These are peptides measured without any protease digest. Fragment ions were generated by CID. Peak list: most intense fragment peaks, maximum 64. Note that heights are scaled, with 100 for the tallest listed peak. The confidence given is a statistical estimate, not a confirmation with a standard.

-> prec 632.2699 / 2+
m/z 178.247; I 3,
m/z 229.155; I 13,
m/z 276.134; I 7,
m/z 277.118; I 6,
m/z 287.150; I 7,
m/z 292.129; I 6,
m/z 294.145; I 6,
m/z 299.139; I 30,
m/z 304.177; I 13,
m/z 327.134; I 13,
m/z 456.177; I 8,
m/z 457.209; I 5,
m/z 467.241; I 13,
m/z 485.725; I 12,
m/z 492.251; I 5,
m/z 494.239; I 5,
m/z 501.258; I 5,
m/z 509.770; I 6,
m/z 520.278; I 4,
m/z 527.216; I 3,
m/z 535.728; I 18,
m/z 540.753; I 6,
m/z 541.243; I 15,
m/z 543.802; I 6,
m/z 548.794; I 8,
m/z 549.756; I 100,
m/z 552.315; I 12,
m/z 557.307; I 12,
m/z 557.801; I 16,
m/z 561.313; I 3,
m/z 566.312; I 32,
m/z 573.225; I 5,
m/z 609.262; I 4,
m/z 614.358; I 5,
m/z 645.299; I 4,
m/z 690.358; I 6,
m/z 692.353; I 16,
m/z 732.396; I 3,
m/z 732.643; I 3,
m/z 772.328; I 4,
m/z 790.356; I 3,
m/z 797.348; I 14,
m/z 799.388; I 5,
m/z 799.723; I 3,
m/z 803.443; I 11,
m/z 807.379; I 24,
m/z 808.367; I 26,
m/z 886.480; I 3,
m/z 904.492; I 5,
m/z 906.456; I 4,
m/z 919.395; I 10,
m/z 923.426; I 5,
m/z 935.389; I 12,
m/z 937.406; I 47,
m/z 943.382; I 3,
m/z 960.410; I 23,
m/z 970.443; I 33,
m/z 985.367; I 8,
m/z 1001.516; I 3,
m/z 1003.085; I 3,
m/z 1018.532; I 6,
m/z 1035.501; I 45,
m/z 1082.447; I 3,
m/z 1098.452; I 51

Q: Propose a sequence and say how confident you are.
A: YYEYNHDLF
Match probability: 99%

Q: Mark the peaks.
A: 1098.452 b8 | 937.406 y7 | 299.139 a2 | 808.367 y6 | 327.134 b2 | 919.395 y7-H2O | 456.177 b3 | 985.367 b7 | 645.299 y5 | 790.356 y6-H2O
Another precursor seems to contribute: FRYPQDYQF (2+, m/z 632.29): 294.145 y2 | 304.177 b2 | 457.209 y3 | 467.241 b3 | 692.353 b5 | 797.348 y6 | 807.379 b6 | 960.410 y7 | 970.443 b7